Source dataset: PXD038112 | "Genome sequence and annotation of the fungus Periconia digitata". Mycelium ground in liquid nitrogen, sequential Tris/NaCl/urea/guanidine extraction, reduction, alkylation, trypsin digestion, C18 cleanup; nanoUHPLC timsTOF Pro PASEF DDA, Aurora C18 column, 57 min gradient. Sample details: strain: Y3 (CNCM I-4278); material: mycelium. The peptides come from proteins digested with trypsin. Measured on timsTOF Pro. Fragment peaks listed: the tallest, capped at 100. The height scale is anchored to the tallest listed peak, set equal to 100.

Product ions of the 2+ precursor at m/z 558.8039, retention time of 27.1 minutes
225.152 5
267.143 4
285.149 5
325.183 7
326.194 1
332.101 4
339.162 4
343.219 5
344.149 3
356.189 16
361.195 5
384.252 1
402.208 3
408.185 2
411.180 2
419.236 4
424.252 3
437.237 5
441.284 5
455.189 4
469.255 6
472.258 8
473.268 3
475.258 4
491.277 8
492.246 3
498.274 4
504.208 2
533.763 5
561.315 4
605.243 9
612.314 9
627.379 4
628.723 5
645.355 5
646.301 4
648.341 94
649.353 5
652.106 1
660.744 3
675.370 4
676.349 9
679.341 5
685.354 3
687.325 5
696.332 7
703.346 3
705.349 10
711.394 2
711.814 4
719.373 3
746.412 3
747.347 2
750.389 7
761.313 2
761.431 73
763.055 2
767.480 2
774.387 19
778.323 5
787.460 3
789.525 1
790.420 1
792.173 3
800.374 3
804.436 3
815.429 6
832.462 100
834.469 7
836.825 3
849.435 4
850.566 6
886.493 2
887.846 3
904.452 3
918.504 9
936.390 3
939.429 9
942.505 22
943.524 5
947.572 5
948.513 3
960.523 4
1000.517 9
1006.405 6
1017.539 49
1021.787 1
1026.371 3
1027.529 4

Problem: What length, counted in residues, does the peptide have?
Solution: It has 10 residues.

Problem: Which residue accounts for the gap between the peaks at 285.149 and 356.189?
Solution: They sit 71.040 apart, and that matches alanine (A) (residue mass 71.037).

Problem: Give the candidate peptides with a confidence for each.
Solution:
  VGQAISSIWR	0.99

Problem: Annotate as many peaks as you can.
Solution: b3-H2O (267.14), b3 (285.15), b4-NH3 (339.16), b4 (356.19), y2 (361.20), y8-NH3(2+) (472.26), y4 (561.32), y5 (648.34), y6 (761.43), y7-NH3 (815.43), y7 (832.46), b9 (942.51), y8 (960.52), y9-NH3 (1000.52), y9 (1017.54)

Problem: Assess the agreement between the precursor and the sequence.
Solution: Calc. m/z 558.8116, error -13.9 ppm.

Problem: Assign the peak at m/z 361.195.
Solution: For m/z 361.195, the assignment is y2: the last 2 residues (WR), charge 1+.

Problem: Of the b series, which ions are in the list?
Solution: b3, b4 and b9.